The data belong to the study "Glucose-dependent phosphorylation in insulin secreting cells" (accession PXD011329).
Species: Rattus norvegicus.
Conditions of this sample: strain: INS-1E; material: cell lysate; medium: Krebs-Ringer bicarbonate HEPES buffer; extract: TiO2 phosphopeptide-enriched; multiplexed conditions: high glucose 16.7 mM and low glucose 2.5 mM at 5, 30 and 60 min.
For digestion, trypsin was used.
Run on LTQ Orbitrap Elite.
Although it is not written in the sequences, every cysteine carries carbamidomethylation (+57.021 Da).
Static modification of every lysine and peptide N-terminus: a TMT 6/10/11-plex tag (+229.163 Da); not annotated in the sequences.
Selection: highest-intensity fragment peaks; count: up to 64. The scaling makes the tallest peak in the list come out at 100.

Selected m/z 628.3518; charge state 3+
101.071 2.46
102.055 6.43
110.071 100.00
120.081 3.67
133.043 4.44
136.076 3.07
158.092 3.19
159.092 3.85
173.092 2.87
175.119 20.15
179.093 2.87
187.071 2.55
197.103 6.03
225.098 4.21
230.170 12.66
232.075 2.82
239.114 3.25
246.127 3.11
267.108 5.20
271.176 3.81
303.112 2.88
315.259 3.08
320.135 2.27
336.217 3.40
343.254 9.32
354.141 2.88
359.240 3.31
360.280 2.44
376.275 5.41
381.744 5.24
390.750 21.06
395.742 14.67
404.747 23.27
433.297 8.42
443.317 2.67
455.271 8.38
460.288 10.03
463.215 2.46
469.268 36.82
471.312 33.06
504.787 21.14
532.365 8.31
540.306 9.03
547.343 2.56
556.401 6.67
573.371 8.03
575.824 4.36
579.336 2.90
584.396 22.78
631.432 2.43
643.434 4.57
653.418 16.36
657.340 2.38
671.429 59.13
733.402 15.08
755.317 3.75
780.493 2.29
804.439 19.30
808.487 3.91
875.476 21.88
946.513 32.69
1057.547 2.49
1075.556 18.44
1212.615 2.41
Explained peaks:
immonium H: 110.07
b4+: 671.43
b6++: 469.27
b2+: 471.31
y9+: 946.51
b5++: 404.75
b3+: 584.40
y8+: 875.48
b7++: 504.79
y1+: 175.12
y7+: 804.44
y10+: 1075.56
b4-H2O+: 653.42
y6+: 733.40
b5-H2O++: 395.74
intact tag: 230.17
y4+: 460.29
b1+: 343.25
b8++: 540.31
y5+: 573.37
a3+: 556.40
immonium E: 102.06
internal SH-CO: 197.10
internal HE: 267.11
a4+: 643.43
immonium C(cam): 133.04
b9++: 575.82
internal SH: 225.10
b5+: 808.49
y2-NH3+: 271.18
y3+: 359.24
internal HE-CO: 239.11
y1-NH3+: 158.09
a1+: 315.26
internal AAC: 303.11
internal SHE: 354.14
internal TA: 173.09
internal AC: 232.08
a2+: 443.32
y10-H2O+: 1057.55
immonium Q: 101.07
y11+: 1212.62
a5+: 780.49
Rank 1: LQISHEAAACITALR
Estimated confidence: 99%
Formula: C78[13C]4H140N23[15N]O24S | Calculated mass: 1882.0298 Da | Mass error: +2.0 ppm | Bonds covered: 13 of 14 | Organism: Rattus norvegicus | Order not fixed by the main ion series: A13-L14